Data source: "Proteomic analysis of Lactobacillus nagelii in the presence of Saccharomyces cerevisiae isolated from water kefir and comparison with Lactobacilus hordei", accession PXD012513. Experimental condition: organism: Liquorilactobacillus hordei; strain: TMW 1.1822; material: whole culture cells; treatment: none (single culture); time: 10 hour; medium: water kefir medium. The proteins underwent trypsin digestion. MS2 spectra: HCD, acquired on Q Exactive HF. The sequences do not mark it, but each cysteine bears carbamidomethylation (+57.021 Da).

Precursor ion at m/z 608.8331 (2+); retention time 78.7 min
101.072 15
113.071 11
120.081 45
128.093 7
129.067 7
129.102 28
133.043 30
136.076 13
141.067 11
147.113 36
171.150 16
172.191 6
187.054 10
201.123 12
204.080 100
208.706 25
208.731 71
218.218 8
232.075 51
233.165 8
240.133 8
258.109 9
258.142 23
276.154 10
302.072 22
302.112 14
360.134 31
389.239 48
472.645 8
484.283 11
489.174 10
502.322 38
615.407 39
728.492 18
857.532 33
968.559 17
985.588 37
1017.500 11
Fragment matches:
147.113 → y1 +K
276.154 → y2 +E
389.239 → y3 +L
502.322 → y4 +L
615.407 → y5 +L
728.492 → y6 +I
857.532 → y7 +E
985.588 → y8 +Q
232.075 → b2 +CA
360.134 → b3 +Q
489.174 → b4 +E
129.102 → y1-H2O
258.142 → y2-H2O
968.559 → y8-NH3
133.043 → a1
204.080 → a2
258.109 → internal QE
101.072 → immonium Q
Potential peptides:
1. CAQEILLLEK 99%
Mods: only the fixed ones | Calculated monoisotopic mass: 1215.6533 Da | Precursor error: -1.4 ppm | Intensity explained: 64% | Cleavages seen: 8 of 9 | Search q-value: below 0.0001